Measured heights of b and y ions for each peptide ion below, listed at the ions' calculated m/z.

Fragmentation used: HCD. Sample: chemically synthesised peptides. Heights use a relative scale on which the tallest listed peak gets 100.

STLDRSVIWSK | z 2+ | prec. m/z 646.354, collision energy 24
1145.595 <52> <b10>
1058.563 <83> <b9>
872.484 <100> <b8>
759.400 <23> <b7>
573.301 <13> <b10^2>
573.299 <13> <b5>
552.314 <7> <y9^2>
533.308 <13> <y4>
529.785 <10> <b9^2>
495.772 <7> <y8^2>
438.259 <27> <y7^2>
420.224 <46> <y3>
234.145 <68> <y2>
189.087 <8> <b2>
147.113 <32> <y1>

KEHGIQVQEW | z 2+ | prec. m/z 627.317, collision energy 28
1125.532 <1> <y9>
1049.537 <43> <b9>
996.490 <8> <y8>
920.495 <71> <b8>
859.431 <2> <y7>
802.409 <1> <y6>
792.436 <58> <b7>
693.368 <34> <b6>
689.325 <7> <y5>
565.309 <35> <b5>
563.270 <1> <y9^2>
561.267 <6> <y4>
525.272 <100> <b9^2>
498.749 <1> <y8^2>
462.198 <16> <y3>
460.751 <55> <b8^2>
396.722 <19> <b7^2>
395.204 <20> <b3>
347.188 <12> <b6^2>
334.140 <22> <y2>
258.145 <6> <b2>
205.097 <59> <y1>

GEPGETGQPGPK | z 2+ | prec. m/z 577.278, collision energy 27
967.484 <5> <y10>
870.432 <4> <y9>
813.410 <2> <y8>
756.316 <1> <b8>
684.367 <4> <y7>
628.257 <1> <b7>
583.320 <2> <y6>
571.236 <1> <b6>
548.767 <1> <y11^2>
526.298 <1> <y5>
484.246 <100> <y10^2>
470.188 <1> <b5>
407.209 <1> <y8^2>
398.240 <2> <y4>
341.146 <1> <b4>
301.187 <1> <y3>
284.124 <2> <b3>
244.166 <1> <y2>
187.071 <2> <b2>
147.113 <1> <y1>

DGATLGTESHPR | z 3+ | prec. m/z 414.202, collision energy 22
896.458 <2> <y8>
783.374 <35> <y7>
726.353 <7> <y6>
625.305 <12> <y5>
563.286 <8> <y11^2>
534.775 <24> <y10^2>
499.257 <88> <y9^2>
496.263 <12> <y4>
458.225 <2> <b5>
448.733 <61> <y8^2>
409.231 <6> <y3>
392.191 <100> <y7^2>
363.680 <8> <y6^2>
345.140 <11> <b4>
313.156 <4> <y5^2>
272.172 <17> <y2>
248.635 <4> <y4^2>
244.093 <28> <b3>
173.056 <46> <b2>

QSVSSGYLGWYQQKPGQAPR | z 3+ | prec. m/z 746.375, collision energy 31
1172.617 <18> <y10>
1011.513 <26> <y18^2>
1009.554 <13> <y9>
961.979 <33> <y17^2>
918.463 <24> <y16^2>
881.495 <13> <y8>
874.947 <26> <y15^2>
846.436 <14> <y14^2>
764.905 <27> <y13^2>
753.437 <23> <y7>
708.363 <56> <y12^2>
679.852 <23> <y11^2>
625.342 <100> <y6>
586.812 <21> <y10^2>
441.251 <7> <y8^2>
315.166 <11> <b3>
272.172 <15> <y2>
216.098 <34> <b2>
175.119 <22> <y1>

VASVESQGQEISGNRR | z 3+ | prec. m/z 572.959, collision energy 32
831.443 <1> <y7>
809.401 <37> <y15^2>
773.882 <100> <y14^2>
730.366 <18> <y13^2>
702.401 <1> <y6>
680.832 <55> <y12^2>
616.311 <31> <y11^2>
589.316 <1> <y5>
573.288 <7> <b6>
572.794 <5> <y10^2>
508.765 <6> <y9^2>
486.256 <1> <b5>
480.254 <1> <y8^2>
416.225 <1> <y7^2>
351.704 <1> <y6^2>
295.162 <1> <y5^2>
258.145 <4> <b3>
175.119 <2> <y1>
171.113 <15> <b2>

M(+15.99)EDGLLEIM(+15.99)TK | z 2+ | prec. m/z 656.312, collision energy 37
1164.582 <5> <y10>
1035.539 <19> <y9>
920.512 <21> <y8>
863.491 <8> <y7>
804.344 <6> <b7>
750.407 <63> <y6>
675.302 <4> <b6>
637.323 <55> <y5>
562.218 <7> <b5>
508.280 <69> <y4>
449.134 <36> <b4>
395.196 <100> <y3>
392.112 <33> <b3>
277.085 <53> <b2>
248.160 <62> <y2>
147.113 <30> <y1>

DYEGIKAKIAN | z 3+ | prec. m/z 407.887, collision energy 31
644.409 <51> <y6>
553.814 <24> <y10^2>
516.314 <51> <y5>
472.282 <94> <y9^2>
445.277 <17> <y4>
407.761 <100> <y8^2>
379.250 <9> <y7^2>
322.708 <34> <y6^2>
317.182 <7> <y3>
279.098 <43> <b2>
204.098 <30> <y2>
133.061 <74> <y1>

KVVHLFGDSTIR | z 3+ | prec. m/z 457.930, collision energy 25
1084.579 <1> <b10>
1045.542 <1> <y9>
908.484 <9> <y8>
896.499 <1> <b8>
795.400 <55> <y7>
781.472 <1> <b7>
724.450 <1> <b6>
648.331 <100> <y6>
622.343 <32> <y11^2>
599.335 <1> <b11^2>
591.310 <19> <y5>
577.382 <21> <b5>
572.809 <20> <y10^2>
542.793 <1> <b10^2>
523.275 <24> <y9^2>
492.269 <2> <b9^2>
476.283 <29> <y4>
464.298 <58> <b4>
454.745 <7> <y8^2>
448.753 <10> <b8^2>
398.203 <14> <y7^2>
391.240 <5> <b7^2>
389.251 <9> <y3>
362.729 <16> <b6^2>
327.239 <2> <b3>
296.158 <1> <y5^2>
289.195 <15> <b5^2>
288.203 <3> <y2>
238.645 <1> <y4^2>
232.653 <7> <b4^2>
228.171 <1> <b2>
195.129 <1> <y3^2>
175.119 <7> <y1>